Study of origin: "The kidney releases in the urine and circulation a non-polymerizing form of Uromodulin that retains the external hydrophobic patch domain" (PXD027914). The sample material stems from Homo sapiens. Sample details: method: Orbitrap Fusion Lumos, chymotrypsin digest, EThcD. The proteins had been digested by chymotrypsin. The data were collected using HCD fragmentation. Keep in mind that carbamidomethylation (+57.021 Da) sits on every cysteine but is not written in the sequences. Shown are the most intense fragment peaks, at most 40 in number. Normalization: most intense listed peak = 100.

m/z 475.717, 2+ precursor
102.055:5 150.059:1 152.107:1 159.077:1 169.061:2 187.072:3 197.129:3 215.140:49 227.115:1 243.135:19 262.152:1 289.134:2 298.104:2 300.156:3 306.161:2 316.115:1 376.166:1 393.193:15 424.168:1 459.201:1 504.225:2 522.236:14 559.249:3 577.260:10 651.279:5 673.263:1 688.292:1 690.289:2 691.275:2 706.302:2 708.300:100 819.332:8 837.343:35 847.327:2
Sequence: LEGEESRM
Certainty: confident, 99%
Runners-up: none in contention
Formula: C37H63N11O16S
Monoisotopic mass: 949.4175 Da
Bonds covered: 7 of 7
Neutral mass: 949.419 Da
Peptide ends: one end was not made by the enzyme
Stretches of unproven order: none
Labelled peaks:
* 150.059 = y1+
* 306.161 = y2+
* 393.193 = y3+
* 522.236 = y4+
* 651.279 = y5+
* 708.300 = y6+
* 837.343 = y7+
* 243.135 = b2+
* 300.156 = b3+
* 289.134 = y2-NH3+
* 376.166 = y3-NH3+
* 504.225 = y4-H2O+
* 690.289 = y6-H2O+
* 691.275 = y6-NH3+
* 819.332 = y7-H2O+
* 215.140 = a2+
* 159.077 = int(EG-CO)
* 169.061 = int(EG-H2O)
* 187.072 = int(EG)
* 298.104 = int(EGE-H2O)
* 316.115 = int(EGE)
* 102.055 = immonium E